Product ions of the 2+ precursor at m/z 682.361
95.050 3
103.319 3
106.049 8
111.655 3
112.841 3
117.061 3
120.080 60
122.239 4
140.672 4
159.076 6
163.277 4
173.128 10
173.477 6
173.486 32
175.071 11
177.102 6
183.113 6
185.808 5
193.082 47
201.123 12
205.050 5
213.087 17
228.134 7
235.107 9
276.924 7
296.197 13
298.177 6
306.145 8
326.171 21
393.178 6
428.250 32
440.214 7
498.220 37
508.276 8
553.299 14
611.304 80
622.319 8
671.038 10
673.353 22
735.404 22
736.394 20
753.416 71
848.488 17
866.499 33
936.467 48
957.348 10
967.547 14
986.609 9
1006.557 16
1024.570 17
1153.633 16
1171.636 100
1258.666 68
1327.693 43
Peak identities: 106.049 y1, 120.080 imm. F, 159.076 internal-TG, 173.128 a2, 175.071 y2-H2O, 183.113 b2-H2O, 193.082 y2, 201.123 b2, 213.087 internal-PD, 228.134 internal-LN, 235.107 internal-FS, 296.197 b3-H2O, 306.145 internal-TGF, 326.171 internal-PDI, 393.178 internal-TGFS, 428.250 b4, 440.214 internal-LNPD, 498.220 y5, 508.276 b5-NH3, 611.304 y6, 622.319 b6-H2O, 673.353 precursor-H2O^2, 735.404 b7-H2O, 736.394 b7-NH3, 753.416 b7, 848.488 b8-H2O, 866.499 b8, 936.467 y9, 967.547 b9, 1006.557 b10-H2O, 1024.570 b10, 1153.633 b11-H2O, 1171.636 b11, 1258.666 b12
Peptide matches: {"LSLNPDIITGFSS": "99%"}
Chemical formula: C61H98N14O21 | Intensity explained: 83% | Backbone bonds with an ion: 8 of 12 | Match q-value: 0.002 | Source protein: NADH-ubiquinone oxidoreductase chain 4 (MT-ND4, P03905) | Residues: 447-459 | Organism: Homo sapiens | Residues the ladder does not order: L1-S2, L3-N4, P5-I7

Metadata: The biological source of the sample is Homo sapiens. Sample conditions: run type: fraction series; strain: SK-N-MC expressing HLA-A*02:01; material: cells; health: Ewing sarcoma; treatment: untreated; extract: HLA class I peptides (bb7.2 immunoprecipitation); fraction: 2. Which protease was used? None; the peptides were measured undigested. Acquisition was done on Orbitrap Fusion.